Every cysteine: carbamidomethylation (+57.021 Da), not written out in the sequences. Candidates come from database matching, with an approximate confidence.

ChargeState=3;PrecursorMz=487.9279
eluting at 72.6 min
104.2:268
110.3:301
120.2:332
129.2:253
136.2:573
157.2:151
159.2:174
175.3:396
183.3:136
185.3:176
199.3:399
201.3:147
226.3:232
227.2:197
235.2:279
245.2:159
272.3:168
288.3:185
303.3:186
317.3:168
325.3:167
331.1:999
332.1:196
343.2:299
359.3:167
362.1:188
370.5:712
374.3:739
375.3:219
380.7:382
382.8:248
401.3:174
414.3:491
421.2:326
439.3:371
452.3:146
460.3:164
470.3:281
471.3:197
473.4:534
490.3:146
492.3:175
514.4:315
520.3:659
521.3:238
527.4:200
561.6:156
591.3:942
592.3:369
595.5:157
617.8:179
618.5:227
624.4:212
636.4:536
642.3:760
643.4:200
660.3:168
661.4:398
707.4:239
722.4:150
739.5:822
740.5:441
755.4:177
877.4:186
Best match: (+26)-TGSAALDLAYVAAGR
Confidence: 85%
Theoretical neutral mass: 1460.7623 Da
Share of listed intensity explained: 33%
Cleavages seen: 12 of 14
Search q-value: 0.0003
Neutral mass: 1460.762 Da
Residues the ladder does not order: T1-G2, A13-G14
Peaks accounted for: 136.2 (imm. Y); 157.2 (a2 or y1-H2O); 175.3 (y1); 185.3 (b2); 272.3 (b3); 303.3 (y3); 343.2 (b4); 374.3 (y4); 375.3 (y4 isotope); 414.3 (b5); 473.4 (y5); 527.4 (b6); 618.5 (y6-H2O); 624.4 (b7-H2O); 636.4 (y6); 642.3 (b7); 643.4 (b7 isotope); 707.4 (y7); 755.4 (b8)

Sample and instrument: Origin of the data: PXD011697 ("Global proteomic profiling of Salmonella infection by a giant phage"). Biological source: Salmonella phage SPN3US. Sample details: material: cells; medium: M9CA medium with glucose. Digestion protease: trypsin. Spectra were acquired on Orbitrap Fusion Lumos. Fragment masses are of low resolution, good to about 0.5 m/z.